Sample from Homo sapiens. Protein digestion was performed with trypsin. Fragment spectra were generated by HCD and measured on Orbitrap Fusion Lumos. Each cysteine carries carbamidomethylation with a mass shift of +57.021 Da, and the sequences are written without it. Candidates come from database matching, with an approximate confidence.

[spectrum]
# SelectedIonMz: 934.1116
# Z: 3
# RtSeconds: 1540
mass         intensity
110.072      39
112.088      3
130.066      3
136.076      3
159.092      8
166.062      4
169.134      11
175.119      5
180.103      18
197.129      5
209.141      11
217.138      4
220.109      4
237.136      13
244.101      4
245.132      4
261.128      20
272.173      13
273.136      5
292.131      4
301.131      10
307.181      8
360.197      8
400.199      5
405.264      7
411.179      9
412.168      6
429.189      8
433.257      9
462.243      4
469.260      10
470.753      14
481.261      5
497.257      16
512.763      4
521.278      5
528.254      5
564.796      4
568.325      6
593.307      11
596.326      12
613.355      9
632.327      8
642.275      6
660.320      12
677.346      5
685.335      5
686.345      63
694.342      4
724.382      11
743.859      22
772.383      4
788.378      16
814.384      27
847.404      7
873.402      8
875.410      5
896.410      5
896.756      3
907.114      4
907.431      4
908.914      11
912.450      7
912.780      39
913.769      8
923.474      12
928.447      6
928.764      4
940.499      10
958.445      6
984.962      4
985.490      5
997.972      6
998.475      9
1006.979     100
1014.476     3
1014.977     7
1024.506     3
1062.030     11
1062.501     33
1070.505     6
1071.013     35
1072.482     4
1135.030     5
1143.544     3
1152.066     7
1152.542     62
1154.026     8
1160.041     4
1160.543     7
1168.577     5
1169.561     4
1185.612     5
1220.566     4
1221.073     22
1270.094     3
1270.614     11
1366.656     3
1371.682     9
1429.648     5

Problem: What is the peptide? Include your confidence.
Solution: LM(ox)VHYQPVAGSDDWGSTPTEQGRPR (0.99)

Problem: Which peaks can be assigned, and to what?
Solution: 110.072 immonium H, 112.088 immonium R-NH3, 136.076 immonium Y, 159.092 immonium W, 175.119 y1, 197.129 b2-CH4SO, 209.141 int. VH-CO, 237.136 int. VH, 261.128 b2, 272.173 y2, 273.136 int. HY-CO, 292.131 int. YQ, 301.131 int. HY, 307.181 y5(2+), 360.197 b3, 400.199 int. VHY, 429.189 int. HYQ, 433.257 b4-CH4SO, 462.243 y8-NH3(2+), 469.260 a4, 470.753 y8(2+), 497.257 b4, 512.763 y9-NH3(2+), 521.278 y9(2+), 564.796 y10(2+), 593.307 y11(2+), 596.326 y5-NH3, 613.355 y5, 632.327 a5, 660.320 b5, 686.345 y12(2+), 724.382 y6-H2O, 743.859 y13(2+), 788.378 b6, 814.384 y22(3+), 847.404 y23(3+), 873.402 y16(2+), 908.914 y17(2+), 912.780 prec-CH4SO(3+), 923.474 y8-NH3, 940.499 y8, 958.445 y18(2+), 997.972 y19-H2O(2+), 998.475 y19-NH3(2+), 1006.979 y19(2+), 1062.501 y20-NH3(2+), 1071.013 y20(2+), 1143.544 y21-H2O(2+), 1152.542 y21(2+), 1168.577 y11-NH3, 1185.612 y11, 1221.073 y22(2+), 1270.614 y23(2+), 1371.682 y12, 1429.648 b13